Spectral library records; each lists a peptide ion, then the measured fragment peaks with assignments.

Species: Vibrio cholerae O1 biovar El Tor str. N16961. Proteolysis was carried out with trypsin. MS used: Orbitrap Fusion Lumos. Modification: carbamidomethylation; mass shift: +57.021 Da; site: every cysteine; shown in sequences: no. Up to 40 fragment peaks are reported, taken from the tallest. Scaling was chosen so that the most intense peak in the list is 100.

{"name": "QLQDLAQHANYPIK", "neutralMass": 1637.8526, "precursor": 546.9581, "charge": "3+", "peaks": {"101.071": [11, "a1"], "110.072": [7, "imm. H"], "129.102": [8, "y1-18"], "130.087": [8, "y1-17"], "136.076": [14, "imm. Y"], "147.113": [14, "y1"], "175.119": 6, "196.145": 5, "197.129": 27, "214.155": [10, "a2"], "225.123": [7, "b2-17"], "237.124": 100, "265.119": 16, "353.182": [8, "b3-17"], "357.250": [12, "y3"], "421.731": [9, "y7^2"], "467.226": [5, "b4-18"], "468.208": [6, "b4-17"], "477.250": [6, "y8-17^2"], "521.277": [12, "y9^2"], "538.265": 5, "540.955": [24, "precursor-18^3"], "551.275": [10, "b10-18^2"], "575.330": 6, "577.821": [9, "y10^2"], "618.809": 5, "632.808": [14, "b11-18^2"], "635.334": [17, "y11^2"], "639.328": 11, "676.384": 7, "690.358": [6, "y12-18^2"], "690.850": [20, "y12-17^2"], "699.363": [8, "y12^2"], "705.393": [15, "y6"], "740.376": 11, "763.410": 43, "779.405": [6, "b7-18"], "827.409": 60, "842.453": [16, "y7"], "1041.542": [5, "y9"]}}
Match probability: 99%

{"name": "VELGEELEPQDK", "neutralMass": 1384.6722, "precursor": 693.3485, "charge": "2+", "peaks": {"102.055": [7, "imm. E"], "110.072": 5, "120.081": 6, "129.103": [18, "y1-18"], "136.076": 8, "147.113": [8, "y1"], "171.113": [7, "int(LG)"], "175.119": 5, "183.113": 5, "187.071": [9, "int(GE)"], "201.124": [47, "a2"], "204.135": 6, "215.139": 7, "226.119": [10, "int(PQ)"], "228.135": 12, "229.118": [65, "b2"], "262.141": [7, "y2"], "300.157": [7, "int(ELG)"], "316.114": [6, "int(GEE)"], "317.220": 5, "318.222": 6, "341.145": [11, "int(PQD)"], "342.202": [5, "b3"], "375.204": 11, "376.207": 18, "429.197": [8, "int(ELGE)"], "465.293": 6, "466.294": 6, "469.240": [6, "y4-18"], "487.251": [100, "y4"], "598.284": [12, "y5-18"], "616.294": [14, "y5"], "729.379": [19, "y6"], "840.413": [5, "y7-18"], "841.434": 5, "858.420": [19, "y7"], "987.468": [12, "y8"], "998.563": 7, "1044.486": [47, "y9"], "1157.568": [32, "y10"]}}
Match probability: 90%